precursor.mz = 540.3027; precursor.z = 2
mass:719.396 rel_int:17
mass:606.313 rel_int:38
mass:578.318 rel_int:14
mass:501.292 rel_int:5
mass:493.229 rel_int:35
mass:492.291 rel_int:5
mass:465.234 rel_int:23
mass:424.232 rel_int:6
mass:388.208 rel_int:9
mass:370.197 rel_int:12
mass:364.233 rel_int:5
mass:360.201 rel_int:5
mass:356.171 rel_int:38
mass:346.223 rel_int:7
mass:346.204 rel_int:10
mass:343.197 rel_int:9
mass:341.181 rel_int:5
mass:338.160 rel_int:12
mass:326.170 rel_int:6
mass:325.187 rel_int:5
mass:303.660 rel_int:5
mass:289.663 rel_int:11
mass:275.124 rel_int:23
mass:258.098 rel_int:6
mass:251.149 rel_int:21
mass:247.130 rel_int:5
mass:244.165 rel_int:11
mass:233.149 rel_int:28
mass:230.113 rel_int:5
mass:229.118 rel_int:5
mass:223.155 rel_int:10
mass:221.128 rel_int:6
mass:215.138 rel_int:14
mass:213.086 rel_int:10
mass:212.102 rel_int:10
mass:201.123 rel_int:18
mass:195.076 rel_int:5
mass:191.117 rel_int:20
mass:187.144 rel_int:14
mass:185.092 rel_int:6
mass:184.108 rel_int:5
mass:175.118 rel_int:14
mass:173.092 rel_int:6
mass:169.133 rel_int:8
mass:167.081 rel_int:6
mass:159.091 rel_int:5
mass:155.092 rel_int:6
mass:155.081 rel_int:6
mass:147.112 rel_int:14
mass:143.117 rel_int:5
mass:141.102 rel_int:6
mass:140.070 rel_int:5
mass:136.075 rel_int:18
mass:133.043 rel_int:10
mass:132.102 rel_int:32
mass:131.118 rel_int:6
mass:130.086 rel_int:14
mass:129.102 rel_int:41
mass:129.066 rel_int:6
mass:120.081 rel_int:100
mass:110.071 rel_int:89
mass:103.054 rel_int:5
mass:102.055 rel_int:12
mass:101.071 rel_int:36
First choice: AFHHLLQTL - high
Modified residues: none
Elemental formula: C51H78N14O12
Theoretical neutral mass: 1078.5924 Da
Precursor mass error: -1.4 ppm
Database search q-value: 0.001
Precursor neutral mass: 1078.591 Da
Specificity: one end was not made by the enzyme
Order not shown by the fragments: A1-H3
Assignments: 132.10 -> y1 | 233.15 -> y2 | 356.17 -> b3 | 493.23 -> b4 | 606.31 -> b5 | 303.66 -> b5(2+) | 719.40 -> b6 | 360.20 -> b6(2+) | 424.23 -> b7(2+) | 215.14 -> y2-H2O | 343.20 -> y3-H2O | 338.16 -> b3-H2O | 191.12 -> a2 | 465.23 -> a4 | 578.32 -> a5 | 212.10 -> internal QT-H2O | 223.16 -> internal HL-CO | 230.11 -> internal QT | 247.13 -> internal HH-CO | 251.15 -> internal HL | 275.12 -> internal HH | 364.23 -> internal HLL | 388.21 -> internal HHL | 492.29 -> internal HLLQ | 501.29 -> internal HHLL | 101.07 -> imm. Q | 110.07 -> imm. H | 120.08 -> imm. F

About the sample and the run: The sample was prepared from Rattus norvegicus. Sample conditions: method: nanoLC-MS/MS, data-dependent acquisition, label-free. Enzyme used for proteolysis: trypsin.